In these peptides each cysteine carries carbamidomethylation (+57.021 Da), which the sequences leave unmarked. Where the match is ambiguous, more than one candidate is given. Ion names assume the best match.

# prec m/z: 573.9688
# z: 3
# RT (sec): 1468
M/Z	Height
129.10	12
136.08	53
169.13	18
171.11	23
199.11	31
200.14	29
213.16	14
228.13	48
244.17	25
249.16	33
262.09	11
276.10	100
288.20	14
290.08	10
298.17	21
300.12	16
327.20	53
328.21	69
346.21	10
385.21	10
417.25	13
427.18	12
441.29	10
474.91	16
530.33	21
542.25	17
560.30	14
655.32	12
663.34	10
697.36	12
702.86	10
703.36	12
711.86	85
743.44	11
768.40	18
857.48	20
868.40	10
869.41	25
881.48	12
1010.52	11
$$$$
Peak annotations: {"y2 +PK": 244.17, "y5 +SQT": 560.30, "y6 +H": 697.36, "y7 +A": 768.40, "y8 +I": 881.48, "y9 +E": 1010.52, "y12^2 +SDI": 663.34, "y13^2 +P": 711.86, "y13^3": 474.91, "b2 +TP": 199.11, "b3 +V": 298.17, "y1-18": 129.10, "y3-18": 327.20, "y4-18^2": 228.13, "y13-18^2": 702.86, "y13-17^2": 703.36, "a2": 171.11, "internal PSD": 300.12, "internal PSDIE": 542.25}
Ranking:
#1 TPVPSDIEIAHSQTPK 99%
Modifications: none
Chemical formula: C75H122N20O26
Calculated monoisotopic mass: 1718.8839 Da
Precursor error: +0.4 ppm
Matched intensity: 47%
Bond coverage: 9 of 15
Observed mass: 1718.885 Da
Order taken from the database: T1-P2, S5-I7, S12-T14, P15-K16

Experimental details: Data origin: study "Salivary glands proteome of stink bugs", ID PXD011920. Cleaved with trypsin. The mass spectrometer was Q Exactive Plus.